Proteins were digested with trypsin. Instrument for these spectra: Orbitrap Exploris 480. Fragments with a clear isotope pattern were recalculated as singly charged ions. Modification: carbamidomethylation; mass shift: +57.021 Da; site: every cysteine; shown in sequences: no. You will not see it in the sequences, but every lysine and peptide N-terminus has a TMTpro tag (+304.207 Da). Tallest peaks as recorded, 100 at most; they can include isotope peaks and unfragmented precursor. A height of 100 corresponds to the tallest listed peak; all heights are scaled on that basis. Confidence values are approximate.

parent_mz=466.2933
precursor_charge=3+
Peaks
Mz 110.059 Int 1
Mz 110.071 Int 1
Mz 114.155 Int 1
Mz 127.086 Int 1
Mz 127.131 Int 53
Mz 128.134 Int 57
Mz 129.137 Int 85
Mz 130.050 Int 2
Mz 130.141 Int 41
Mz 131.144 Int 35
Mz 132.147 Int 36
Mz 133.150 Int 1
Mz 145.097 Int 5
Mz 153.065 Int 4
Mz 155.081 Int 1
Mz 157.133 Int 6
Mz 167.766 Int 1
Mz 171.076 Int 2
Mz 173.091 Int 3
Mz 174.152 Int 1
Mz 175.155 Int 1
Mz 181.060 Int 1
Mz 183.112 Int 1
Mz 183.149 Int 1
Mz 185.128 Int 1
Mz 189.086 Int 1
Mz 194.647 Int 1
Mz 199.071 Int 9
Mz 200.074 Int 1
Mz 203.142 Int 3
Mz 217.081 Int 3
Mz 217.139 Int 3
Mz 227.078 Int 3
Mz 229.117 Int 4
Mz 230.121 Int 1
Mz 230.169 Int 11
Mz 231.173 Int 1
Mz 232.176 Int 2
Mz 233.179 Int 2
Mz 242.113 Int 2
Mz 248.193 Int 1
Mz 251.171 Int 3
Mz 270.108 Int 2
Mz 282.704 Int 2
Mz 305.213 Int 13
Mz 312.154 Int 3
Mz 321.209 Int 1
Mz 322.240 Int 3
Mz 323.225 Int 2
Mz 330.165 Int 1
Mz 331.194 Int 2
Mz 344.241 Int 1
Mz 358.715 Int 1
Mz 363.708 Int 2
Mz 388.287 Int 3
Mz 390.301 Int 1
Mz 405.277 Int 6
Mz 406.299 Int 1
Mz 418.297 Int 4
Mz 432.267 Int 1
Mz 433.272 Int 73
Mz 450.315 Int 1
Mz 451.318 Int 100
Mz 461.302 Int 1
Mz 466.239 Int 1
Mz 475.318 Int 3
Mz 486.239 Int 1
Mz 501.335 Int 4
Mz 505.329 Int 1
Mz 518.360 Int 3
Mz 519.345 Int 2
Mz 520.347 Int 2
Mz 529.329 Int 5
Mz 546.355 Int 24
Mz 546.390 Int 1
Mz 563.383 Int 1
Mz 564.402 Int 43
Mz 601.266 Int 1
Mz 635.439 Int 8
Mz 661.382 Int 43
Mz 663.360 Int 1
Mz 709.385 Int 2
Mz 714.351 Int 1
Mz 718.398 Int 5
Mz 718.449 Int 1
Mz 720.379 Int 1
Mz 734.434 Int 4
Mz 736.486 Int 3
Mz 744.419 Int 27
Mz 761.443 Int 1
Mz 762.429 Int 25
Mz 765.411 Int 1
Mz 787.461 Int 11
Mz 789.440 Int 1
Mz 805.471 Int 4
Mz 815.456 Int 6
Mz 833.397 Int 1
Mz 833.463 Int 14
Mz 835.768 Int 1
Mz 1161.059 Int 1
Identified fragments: 127.131: reporter ion, 128.134: reporter ion, 129.137: reporter ion, 130.141: reporter ion, 131.144: reporter ion, 132.147: reporter ion, 133.150: reporter ion, 145.097: int TA-CO, 155.081: int TA-H2O, 157.133: int AI-CO, 173.091: int TA, 185.128: int AI, 189.086: int DT-CO, 199.071: int DT-H2O, 200.074: int DT-H2O isotope, 217.081: int DT, 229.117: int LD, 230.121: int LD isotope, 282.704: y2^2+, 305.213: intact tag, 312.154: int LDT-H2O, 330.165: int LDT, 405.277: a1, 433.272: b1, 451.318: y1, 518.360: a2, 529.329: b2-NH3, 546.355: b2, 546.390: y2-H2O, 564.402: y2, 635.439: y3, 661.382: b3, 734.434: a4, 736.486: y4, 744.419: b4-H2O, 762.429: b4, 805.471: a5, 815.456: b5-H2O, 833.463: b5
Interpretation: QLDTAIK, favoured, 80%; alternatively GLADTALK, outside chance, 15%
Precursor neutral mass: 1395.858 Da